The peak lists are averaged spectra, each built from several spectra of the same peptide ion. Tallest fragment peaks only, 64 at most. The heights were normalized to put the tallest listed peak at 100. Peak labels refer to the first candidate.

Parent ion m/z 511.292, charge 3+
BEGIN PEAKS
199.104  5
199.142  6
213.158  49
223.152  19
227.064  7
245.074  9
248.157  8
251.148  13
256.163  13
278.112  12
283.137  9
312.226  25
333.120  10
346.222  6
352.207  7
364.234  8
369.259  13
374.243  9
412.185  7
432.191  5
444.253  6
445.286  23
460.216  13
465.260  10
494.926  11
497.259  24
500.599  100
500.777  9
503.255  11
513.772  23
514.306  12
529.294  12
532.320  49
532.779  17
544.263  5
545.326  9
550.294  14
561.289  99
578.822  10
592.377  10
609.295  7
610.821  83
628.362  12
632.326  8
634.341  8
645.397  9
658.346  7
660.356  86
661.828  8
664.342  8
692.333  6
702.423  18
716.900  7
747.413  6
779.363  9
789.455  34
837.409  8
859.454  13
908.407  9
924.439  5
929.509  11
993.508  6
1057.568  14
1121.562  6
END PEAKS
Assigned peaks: 374.243 y(3) +AKR | 445.286 y(4) +A | 532.320 y(5) +S | 645.397 y(6) +I | 702.423 y(7) +G | 789.455 y(8) +S | 993.508 y(10) +GM(ox) | 497.259 y(10)^2 | 532.779 y(11)^2 +A | 1121.562 y(12) +G | 561.289 y(12)^2 | 610.821 y(13)^2 +V | 660.356 y(14)^2 +V | 716.900 y(15)^2 +I | 213.158 b(2) +VI | 312.226 b(3) +V | 514.306 y(5)-H2O | 929.509 y(10)-CH4SO | 465.260 y(10)-CH4SO^2 | 500.777 y(11)-CH4SO^2 | 1057.568 y(12)-CH4SO | 529.294 y(12)-CH4SO^2 | 578.822 y(13)-CH4SO^2 | 628.362 y(14)-CH4SO^2 | 199.142 int. VV | 256.163 int. VVG | 333.120 int. GAGM(ox)
Proposed peptide: VIVVGAGM(ox)SGISAAKR, confident
Bond coverage: 12 of 15; Protein's organism: Zea mays; Stretches of unproven order: G7-M8, A14-R16

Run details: Source organism: Zea mays. Fragmentation type: CID.